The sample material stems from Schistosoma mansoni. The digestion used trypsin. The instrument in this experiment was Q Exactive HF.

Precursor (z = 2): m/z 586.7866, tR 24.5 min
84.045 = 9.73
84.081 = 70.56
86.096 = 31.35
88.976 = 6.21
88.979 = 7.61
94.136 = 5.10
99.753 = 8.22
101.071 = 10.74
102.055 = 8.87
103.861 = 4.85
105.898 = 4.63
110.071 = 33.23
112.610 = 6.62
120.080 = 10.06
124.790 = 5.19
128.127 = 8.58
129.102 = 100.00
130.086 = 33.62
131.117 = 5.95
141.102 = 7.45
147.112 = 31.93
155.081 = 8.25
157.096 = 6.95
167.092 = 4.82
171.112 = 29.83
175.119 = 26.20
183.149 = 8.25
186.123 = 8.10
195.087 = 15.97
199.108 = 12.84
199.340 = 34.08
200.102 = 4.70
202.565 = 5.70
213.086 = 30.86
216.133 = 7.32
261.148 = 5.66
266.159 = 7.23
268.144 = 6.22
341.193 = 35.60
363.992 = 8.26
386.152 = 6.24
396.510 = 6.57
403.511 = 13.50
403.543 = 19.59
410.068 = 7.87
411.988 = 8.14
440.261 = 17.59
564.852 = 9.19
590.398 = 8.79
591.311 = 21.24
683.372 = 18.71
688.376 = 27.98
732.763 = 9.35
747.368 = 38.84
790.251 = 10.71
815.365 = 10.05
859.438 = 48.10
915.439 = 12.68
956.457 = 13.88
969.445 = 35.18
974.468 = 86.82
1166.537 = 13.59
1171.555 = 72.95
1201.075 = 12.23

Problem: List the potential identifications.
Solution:
#1 TPDGNTFVGHK (confidence 99%)

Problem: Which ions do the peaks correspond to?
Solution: imm(K-17) 84.081, imm(H) 110.071, imm(F) 120.080, y1-18 129.102, y1-17 130.086, y1 147.112, a2 171.112, b2 199.108, y2-18 266.159, y3 341.193, y4 440.261, y6 688.376, y8 859.438, y9-18 956.457, y9 974.468

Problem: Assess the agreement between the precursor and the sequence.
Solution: The theoretical m/z is 586.7884, which gives an error of -3.0 ppm.